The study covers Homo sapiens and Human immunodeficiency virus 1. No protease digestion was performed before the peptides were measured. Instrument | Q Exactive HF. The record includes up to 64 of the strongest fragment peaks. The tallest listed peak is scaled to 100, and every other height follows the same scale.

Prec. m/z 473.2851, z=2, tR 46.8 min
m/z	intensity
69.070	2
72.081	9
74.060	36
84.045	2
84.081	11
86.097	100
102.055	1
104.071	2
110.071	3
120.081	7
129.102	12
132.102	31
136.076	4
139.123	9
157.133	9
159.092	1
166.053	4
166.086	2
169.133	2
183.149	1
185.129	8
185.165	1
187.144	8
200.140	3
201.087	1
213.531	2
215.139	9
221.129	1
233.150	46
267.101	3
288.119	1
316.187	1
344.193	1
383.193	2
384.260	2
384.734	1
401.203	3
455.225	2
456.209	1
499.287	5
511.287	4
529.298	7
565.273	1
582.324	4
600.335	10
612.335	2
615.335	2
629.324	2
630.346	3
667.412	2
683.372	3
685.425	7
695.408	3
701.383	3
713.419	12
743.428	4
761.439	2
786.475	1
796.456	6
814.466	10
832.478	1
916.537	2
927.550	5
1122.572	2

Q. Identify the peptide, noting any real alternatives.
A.
* IAKADTLTL, 0.99

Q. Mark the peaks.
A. 74.060 [imm. T] | 84.081 [imm. K-NH3] | 86.097 [imm. L/I] | 132.102 [y1] | 157.133 [a2] | 185.129 [b2] | 200.140 [int(AK)] | 215.139 [y2-H2O] | 233.150 [y2] | 288.119 [int(ADT)] | 316.187 [int(TLT)] | 384.260 [b4] | 401.203 [int(ADTL)] | 499.287 [b5] | 582.324 [b6-H2O] | 600.335 [b6] | 615.335 [y6-H2O] | 685.425 [a7] | 695.408 [b7-H2O] | 713.419 [b7] | 743.428 [y7-H2O] | 761.439 [y7] | 786.475 [a8] | 796.456 [b8-H2O] | 814.466 [b8] | 832.478 [y8]